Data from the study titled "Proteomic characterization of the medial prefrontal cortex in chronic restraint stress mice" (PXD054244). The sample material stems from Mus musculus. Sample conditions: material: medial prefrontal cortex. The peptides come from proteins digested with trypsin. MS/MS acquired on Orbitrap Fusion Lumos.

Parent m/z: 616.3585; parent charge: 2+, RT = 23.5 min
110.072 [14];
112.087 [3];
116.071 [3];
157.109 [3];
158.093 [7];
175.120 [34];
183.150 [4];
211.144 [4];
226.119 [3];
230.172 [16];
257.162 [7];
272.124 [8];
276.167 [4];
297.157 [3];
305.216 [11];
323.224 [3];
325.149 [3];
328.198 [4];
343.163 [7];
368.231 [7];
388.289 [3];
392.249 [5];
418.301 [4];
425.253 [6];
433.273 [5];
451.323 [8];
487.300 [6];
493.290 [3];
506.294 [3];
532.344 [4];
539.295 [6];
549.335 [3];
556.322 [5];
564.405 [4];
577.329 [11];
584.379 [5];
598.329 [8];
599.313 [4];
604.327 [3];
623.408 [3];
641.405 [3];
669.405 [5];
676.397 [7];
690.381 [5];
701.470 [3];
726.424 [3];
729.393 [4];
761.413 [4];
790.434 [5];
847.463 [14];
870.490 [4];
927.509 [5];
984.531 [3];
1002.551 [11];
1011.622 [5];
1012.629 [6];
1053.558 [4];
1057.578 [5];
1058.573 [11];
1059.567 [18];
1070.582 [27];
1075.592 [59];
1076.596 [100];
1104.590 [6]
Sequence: (tmtpro)-GGSAVGGGPLR
Conf.: 0.99
Formula: C46[13C]7H91N15[15N]2O16
Intensity explained: 24%
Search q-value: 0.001
Species: Mus musculus
Precursor neutral mass: 1230.702 Da
Interpreted peaks:
- R-NH3 immonium, 112.09
- y1-H2O, 157.11
- y1-NH3, 158.09
- y1, 175.12
- intact tag, 305.22
- y7++, 328.20
- y3-NH3, 368.23
- y4-NH3, 425.25
- b3, 506.29
- y6-NH3, 539.30
- a4, 549.34
- y6, 556.32
- b4, 577.33
- b5, 676.40
- y8, 726.42
- b7, 790.43
- b8, 847.46
- y10, 870.49